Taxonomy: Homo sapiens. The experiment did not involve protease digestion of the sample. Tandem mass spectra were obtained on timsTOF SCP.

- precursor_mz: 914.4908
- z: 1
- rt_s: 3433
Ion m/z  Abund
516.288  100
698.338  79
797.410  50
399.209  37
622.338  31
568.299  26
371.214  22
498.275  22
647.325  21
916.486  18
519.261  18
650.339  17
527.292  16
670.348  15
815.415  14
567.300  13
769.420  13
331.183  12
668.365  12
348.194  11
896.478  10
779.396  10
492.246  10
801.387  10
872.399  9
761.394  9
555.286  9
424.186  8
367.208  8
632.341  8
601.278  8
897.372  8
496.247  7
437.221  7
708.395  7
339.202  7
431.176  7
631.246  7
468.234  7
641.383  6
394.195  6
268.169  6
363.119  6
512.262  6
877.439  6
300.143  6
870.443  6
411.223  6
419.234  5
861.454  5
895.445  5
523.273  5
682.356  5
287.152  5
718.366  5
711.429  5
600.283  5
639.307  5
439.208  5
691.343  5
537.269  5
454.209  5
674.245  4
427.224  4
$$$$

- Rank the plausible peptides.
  {"VPAMPAMVV": "99%"}

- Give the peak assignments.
  b3+ at 268.17 | internal PAM at 300.14 | y3+ at 348.19 | a4+ at 371.21 | b4+ at 399.21 | y4+ at 419.23 | internal MPAM at 431.18 | internal PAMPA at 468.23 | y5+ at 516.29 | b6+ at 567.30 | y6+ at 647.33 | a7+ at 670.35 | b7+ at 698.34 | y7+ at 718.37 | a8+ at 769.42 | b8-H2O+ at 779.40 | b8+ at 797.41 | y8+ at 815.42 | prec-H2O+ at 896.48

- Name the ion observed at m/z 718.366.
  The annotation at m/z 718.366 is y7+, which stands for the last 7 residues (AMPAMVV), charge 1+.